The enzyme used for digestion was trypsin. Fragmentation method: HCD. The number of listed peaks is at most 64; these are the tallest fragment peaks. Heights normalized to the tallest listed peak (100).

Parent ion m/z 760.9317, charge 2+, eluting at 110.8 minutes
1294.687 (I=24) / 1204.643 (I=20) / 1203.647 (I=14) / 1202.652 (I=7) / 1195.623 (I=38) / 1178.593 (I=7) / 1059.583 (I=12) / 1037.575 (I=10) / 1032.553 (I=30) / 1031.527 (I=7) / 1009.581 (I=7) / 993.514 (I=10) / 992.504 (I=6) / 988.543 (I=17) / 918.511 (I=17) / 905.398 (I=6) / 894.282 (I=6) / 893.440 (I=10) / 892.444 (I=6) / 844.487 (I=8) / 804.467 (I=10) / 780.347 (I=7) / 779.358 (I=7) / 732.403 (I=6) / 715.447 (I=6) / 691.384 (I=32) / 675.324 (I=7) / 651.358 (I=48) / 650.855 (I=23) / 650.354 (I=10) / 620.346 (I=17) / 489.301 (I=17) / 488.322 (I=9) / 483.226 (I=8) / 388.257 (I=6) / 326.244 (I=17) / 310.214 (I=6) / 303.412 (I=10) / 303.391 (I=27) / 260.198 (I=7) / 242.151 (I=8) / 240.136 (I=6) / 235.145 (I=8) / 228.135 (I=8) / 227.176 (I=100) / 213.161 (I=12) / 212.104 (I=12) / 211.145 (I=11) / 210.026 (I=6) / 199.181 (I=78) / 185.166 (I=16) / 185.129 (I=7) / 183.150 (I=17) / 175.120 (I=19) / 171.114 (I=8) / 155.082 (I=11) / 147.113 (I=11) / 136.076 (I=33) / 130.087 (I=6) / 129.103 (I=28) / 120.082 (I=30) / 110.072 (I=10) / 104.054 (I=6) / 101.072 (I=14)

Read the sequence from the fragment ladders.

The precursor at m/z 760.9317, charge 2+, has a neutral mass of 1519.849 Da.

Take water plus a proton (19.018) as the start and read the y series from the C-terminus:
y1 147.113: +128.095 = K
y2 260.198: +113.085 = L/I
y3 388.257: +128.059 = Q
y5 620.346: +232.089 = possibly M + T (order not shown)
y6 691.384: +71.038 = A
y7 804.467: +113.083 = L/I
y8 918.511: +114.044 = N
y10 1195.623: +277.112 = possibly N + Y (order not shown)
y11 1294.687: +99.064 = V
Mass difference, last y ion to MH+: 226.17 = a mass that would fit L/I + L/I

b ladder, read from the N-terminal end, beginning with a proton (1.007):
b2 227.176: +226.169 = a mass that would fit L/I + L/I
b3 326.244: +99.068 = V
b(n) 1032.553: +706.309 = an open gap

Between the cleavages of b 1032.553 and y 620.346, by the precursor mass: 131.04 = M
Between the cleavages of b 1032.553 and y 388.257, by the precursor mass: 101.05 = T

Result: {226.169}V{277.112}NLAMTQLK, incomplete where a mass is shown. L = Leu or Ile.

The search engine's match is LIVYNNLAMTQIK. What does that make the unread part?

- LI: calculated 226.168, observed 226.169
- YN: calculated 277.106, observed 277.112
Peptide mass: 1519.843 Da (calculated).

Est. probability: 99%
Interpreted peaks:
b2: 227.176
a2: 199.181
y10: 1195.623
Y immonium: 136.076
y6: 691.384
b9: 1032.553
y1-H2O: 129.103
y11: 1294.687
y8: 918.511
b3: 326.244
y5: 620.346
internal IV-CO: 185.166
Q immonium: 101.072
internal IV: 213.161
y1: 147.113
y7: 804.467
internal QI: 242.151
internal NL: 228.135
y10-NH3: 1178.593
y2: 260.198
internal LA: 185.129
y1-NH3: 130.087
M immonium: 104.054
y3: 388.257